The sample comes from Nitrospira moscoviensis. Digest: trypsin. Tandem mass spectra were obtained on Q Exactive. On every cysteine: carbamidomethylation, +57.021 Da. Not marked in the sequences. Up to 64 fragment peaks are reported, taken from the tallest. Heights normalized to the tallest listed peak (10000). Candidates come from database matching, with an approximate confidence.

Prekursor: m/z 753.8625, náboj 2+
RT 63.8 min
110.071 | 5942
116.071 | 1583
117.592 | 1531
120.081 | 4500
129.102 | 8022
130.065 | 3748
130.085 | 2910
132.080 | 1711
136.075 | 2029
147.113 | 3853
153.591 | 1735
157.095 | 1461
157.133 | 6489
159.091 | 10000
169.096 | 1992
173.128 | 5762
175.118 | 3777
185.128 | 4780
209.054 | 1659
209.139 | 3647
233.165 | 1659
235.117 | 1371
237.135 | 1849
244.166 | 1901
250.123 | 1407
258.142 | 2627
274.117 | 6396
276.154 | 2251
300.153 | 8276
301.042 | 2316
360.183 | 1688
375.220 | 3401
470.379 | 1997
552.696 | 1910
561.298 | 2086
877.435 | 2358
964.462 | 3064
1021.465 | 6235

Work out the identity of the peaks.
[(159.091, "imm(W)"), (300.153, "b3"), (129.102, "y1-H2O"), (157.133, "a2"), (185.128, "b2"), (147.113, "y1"), (375.220, "y3"), (964.462, "y9"), (130.085, "y1-NH3"), (258.142, "y2-H2O"), (877.435, "y8"), (276.154, "y2"), (561.298, "y4")]

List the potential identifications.
LADWGSAGSTWVEK (prob. 0.99)

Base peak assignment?
At m/z 159.091: imm(W), corresponding to the immonium ion of tryptophan.

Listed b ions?
b2 and b3.